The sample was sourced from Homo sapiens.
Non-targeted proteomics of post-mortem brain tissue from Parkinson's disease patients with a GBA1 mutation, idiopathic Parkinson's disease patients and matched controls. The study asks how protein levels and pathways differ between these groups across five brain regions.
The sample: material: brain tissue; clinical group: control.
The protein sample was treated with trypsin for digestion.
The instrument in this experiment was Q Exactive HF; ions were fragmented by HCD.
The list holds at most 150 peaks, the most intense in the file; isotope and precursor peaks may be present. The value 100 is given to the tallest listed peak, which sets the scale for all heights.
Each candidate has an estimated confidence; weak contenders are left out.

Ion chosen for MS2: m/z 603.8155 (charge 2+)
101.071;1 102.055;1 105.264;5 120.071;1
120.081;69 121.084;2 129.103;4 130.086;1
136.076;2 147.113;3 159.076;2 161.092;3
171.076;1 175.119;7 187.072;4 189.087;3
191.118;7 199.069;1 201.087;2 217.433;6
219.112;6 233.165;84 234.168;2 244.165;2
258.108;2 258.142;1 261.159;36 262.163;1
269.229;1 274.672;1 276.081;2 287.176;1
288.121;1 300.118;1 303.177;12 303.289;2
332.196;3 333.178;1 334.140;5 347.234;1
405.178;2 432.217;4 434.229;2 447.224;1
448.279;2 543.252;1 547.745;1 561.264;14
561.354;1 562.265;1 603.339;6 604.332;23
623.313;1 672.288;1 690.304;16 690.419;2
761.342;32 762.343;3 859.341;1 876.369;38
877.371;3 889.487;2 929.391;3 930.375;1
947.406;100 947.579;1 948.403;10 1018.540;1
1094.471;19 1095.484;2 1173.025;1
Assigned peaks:
- 101.071: imm Q
- 102.055: imm E
- 129.103: y1-H2O
- 130.086: y1-NH3
- 147.113: y1
- 161.092: a2
- 171.076: b2-H2O
- 189.087: b2
- 300.118: b3-H2O
- 347.234: y3
- 448.279: y4
- 561.354: y5
- 889.487: y8
- 1018.540: y9
First choice: TSEAQELTTVK (fairly confident, 90%)
Formula: C50H87N13O21; Calculated monoisotopic mass: 1205.6139 Da; Precursor mass error: +2.1 ppm; Matched intensity: 5%; Bond coverage: 6 of 10; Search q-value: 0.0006; Protein match: WD repeat-containing protein 17 (WDR17, Q8IZU2); Residues: 792-802; Organism: Homo sapiens; Neutral mass: 1205.616 Da
Apparently also in the isolation window: LFADAEEEQR, 2+, precursor 604.28. Ions: y1 175.119, b2 261.159, y2 303.177, b3 332.196, y3 432.217, b4 447.224, y4 561.264, y5 690.304, y6 761.342, y7 876.369, y8 947.406, y9 1094.471